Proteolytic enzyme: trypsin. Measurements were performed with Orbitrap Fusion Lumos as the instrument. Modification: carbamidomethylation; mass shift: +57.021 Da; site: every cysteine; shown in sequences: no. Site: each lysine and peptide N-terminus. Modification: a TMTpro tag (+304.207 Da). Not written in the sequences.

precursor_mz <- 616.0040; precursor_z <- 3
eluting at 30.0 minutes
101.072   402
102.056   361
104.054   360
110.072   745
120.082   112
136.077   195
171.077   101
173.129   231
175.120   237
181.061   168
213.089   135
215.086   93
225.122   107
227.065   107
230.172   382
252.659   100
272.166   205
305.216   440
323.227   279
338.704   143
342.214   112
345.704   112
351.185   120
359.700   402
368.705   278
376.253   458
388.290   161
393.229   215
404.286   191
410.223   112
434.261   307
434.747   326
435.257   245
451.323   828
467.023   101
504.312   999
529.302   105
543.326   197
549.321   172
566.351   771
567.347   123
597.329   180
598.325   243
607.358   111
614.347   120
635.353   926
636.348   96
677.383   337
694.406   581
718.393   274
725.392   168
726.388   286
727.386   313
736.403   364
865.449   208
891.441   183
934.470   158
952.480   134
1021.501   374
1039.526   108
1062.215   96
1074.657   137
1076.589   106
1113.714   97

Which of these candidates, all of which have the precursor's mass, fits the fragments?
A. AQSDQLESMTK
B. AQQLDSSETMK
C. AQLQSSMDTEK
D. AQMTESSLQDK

Answer: D
Matched b and y ions per candidate: 4 for A, 4 for B, 3 for C and 9 for D.

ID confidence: near certain, 99%
Peak assignments: imm. Q (101.07), imm. E (102.06), imm. M (104.05), tag ion (305.22), y3-H2O 2+ (338.70), b1 (376.25), y1 (451.32), b2 (504.31), y2-NH3 (549.32), y2 (566.35), y8-H2O 2+ (597.33), a3 (607.36), b3 (635.35), y3-NH3 (677.38), y3 (694.41), b4-H2O (718.39), b4 (736.40), b5 (865.45), b6-H2O (934.47), b6 (952.48), b7-H2O (1021.50), b7 (1039.53)